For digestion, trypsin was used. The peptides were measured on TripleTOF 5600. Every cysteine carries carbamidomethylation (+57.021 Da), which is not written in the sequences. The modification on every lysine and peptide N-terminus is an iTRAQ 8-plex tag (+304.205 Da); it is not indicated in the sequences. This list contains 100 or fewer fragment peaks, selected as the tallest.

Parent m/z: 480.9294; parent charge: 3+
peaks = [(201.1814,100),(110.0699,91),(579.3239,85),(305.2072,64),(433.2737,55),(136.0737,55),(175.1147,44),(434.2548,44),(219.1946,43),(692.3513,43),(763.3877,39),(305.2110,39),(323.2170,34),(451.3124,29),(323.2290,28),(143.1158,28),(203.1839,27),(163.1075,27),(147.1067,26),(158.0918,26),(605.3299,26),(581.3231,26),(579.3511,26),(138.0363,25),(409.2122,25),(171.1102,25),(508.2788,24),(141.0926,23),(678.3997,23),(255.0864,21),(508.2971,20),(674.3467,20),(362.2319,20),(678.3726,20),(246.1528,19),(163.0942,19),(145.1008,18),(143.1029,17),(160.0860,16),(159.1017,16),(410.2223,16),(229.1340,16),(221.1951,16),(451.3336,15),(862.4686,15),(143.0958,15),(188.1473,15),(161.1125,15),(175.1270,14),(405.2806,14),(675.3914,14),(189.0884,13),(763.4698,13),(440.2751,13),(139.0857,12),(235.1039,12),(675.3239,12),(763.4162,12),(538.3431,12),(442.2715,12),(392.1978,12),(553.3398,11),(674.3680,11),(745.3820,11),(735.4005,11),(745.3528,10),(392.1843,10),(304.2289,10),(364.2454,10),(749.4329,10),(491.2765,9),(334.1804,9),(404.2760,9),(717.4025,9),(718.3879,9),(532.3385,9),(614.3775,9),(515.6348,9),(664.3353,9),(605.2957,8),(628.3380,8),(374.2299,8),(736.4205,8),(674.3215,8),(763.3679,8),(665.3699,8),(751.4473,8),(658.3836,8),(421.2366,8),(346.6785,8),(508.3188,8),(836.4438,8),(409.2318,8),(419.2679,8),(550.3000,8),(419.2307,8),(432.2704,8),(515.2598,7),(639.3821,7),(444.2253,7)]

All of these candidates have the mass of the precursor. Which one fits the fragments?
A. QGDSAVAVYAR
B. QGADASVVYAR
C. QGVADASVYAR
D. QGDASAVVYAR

Best fit: A

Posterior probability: 99%
Peaks accounted for: 136.0737 is immonium Y, 158.0918 is y1-NH3, 229.1340 is y2-NH3, 246.1528 is y2, 305.2110 is intact tag, 392.1978 is y3-NH3, 405.2806 is a1, 409.2122 is y3, 410.2223 is y8-NH3^2+, 433.2737 is b1, 508.2788 is y4, 579.3239 is y5, 605.3299 is b3, 674.3467 is b4-H2O, 675.3239 is b4-NH3, 678.3997 is y6, 692.3513 is b4, 745.3820 is b5-H2O, 749.4329 is y7, 763.3877 is b5, 862.4686 is b6